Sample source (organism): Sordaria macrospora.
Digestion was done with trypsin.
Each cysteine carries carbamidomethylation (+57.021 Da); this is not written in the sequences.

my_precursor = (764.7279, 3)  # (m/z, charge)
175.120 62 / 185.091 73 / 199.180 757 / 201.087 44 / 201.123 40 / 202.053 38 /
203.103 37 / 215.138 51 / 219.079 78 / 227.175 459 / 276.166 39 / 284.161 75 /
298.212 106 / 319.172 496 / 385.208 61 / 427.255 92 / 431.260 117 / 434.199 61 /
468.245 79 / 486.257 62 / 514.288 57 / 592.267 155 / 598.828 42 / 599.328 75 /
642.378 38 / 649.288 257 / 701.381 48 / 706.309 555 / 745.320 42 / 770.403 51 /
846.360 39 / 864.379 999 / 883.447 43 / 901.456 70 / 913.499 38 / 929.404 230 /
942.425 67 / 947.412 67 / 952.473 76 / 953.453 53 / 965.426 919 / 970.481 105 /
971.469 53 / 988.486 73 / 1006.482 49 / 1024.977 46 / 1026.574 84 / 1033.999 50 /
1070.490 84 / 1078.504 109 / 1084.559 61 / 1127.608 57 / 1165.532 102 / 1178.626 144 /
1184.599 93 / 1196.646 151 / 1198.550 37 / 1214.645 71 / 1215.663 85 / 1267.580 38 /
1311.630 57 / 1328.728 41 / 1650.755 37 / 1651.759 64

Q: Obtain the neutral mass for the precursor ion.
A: The m/z less the proton mass (1.00728), all multiplied by 3, is 2291.162 Da.

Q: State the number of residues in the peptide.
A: It has 24 residues.

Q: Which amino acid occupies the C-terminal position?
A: Arginine, symbol R.

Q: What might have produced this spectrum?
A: LIAESKPSSLTSLTTGGGGTDGSR
Match probability: 99%

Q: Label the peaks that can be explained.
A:
y1	175.120
y3	319.172
y4	434.199
y6	592.267
y7	649.288
y8	706.309
y10	864.379
y11	965.426
y12	1078.504
y13	1165.532
b2	227.175
b3	298.212
b4	427.255
b5	514.288
b6	642.378
b9	913.499
b10	1026.574
b12	1214.645
y9-H2O	745.320
y10-H2O	846.360
y11-H2O	947.412
y22-NH3++	1024.977
b12-H2O	1196.646
b12-H2O++	598.828
b12-NH3++	599.328
a2	199.180
int(PS)	185.091
int(AE)	201.087
int(SL)	201.123
int(TT)	203.103
int(LT)	215.138
int(PSSL)	385.208
int(PSSLT)	486.257

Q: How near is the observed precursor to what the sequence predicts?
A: Theoretical m/z 764.7274; mass error +0.6 ppm.